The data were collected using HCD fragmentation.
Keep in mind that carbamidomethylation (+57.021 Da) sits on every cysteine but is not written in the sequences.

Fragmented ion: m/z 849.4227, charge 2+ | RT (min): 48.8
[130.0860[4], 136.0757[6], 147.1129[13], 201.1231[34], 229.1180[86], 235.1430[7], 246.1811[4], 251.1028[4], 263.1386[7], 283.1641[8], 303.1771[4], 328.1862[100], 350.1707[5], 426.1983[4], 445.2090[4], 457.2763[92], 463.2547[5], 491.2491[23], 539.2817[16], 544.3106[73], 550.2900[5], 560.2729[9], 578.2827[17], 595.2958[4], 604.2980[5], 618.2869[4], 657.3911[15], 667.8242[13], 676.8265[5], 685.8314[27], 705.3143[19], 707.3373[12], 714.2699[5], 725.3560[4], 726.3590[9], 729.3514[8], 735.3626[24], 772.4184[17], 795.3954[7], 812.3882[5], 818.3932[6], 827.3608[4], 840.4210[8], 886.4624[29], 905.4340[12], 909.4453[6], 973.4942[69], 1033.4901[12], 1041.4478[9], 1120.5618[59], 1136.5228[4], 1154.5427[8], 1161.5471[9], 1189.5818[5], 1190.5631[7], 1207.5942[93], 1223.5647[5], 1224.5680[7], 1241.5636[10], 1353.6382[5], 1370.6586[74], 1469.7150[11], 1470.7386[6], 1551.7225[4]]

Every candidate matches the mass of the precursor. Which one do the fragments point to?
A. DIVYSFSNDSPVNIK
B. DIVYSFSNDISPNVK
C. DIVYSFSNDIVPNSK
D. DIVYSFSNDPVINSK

Option: B; peptide: DIVYSFSNDISPNVK.

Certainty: 0.99
Peak identities:
130.09 → y1-NH3
136.08 → immonium Y
147.11 → y1
201.12 → a2
229.12 → b2
235.14 → internal VY-CO
246.18 → y2
251.10 → internal YS
263.14 → internal VY
328.19 → b3
350.17 → internal VYS
457.28 → y4
463.25 → a4
491.25 → b4
544.31 → y5
550.29 → a5
560.27 → b5-H2O
578.28 → b5
595.30 → y11-H2O^2+
604.30 → y11^2+
657.39 → y6
676.83 → y12-H2O^2+
685.83 → y12^2+
707.34 → b6-H2O
725.36 → b6
726.36 → y13-H2O^2+
735.36 → y13^2+
772.42 → y7
812.39 → b7
840.42 → p-H2O^2+
886.46 → y8
973.49 → y9
1041.45 → b9
1120.56 → y10
1136.52 → b10-H2O
1154.54 → b10
1189.58 → y11-H2O
1190.56 → y11-NH3
1207.59 → y11
1223.56 → b11-H2O
1224.57 → b11-H2O isotope
1241.56 → b11
1353.64 → y12-NH3
1370.66 → y12
1469.72 → y13
1551.72 → b14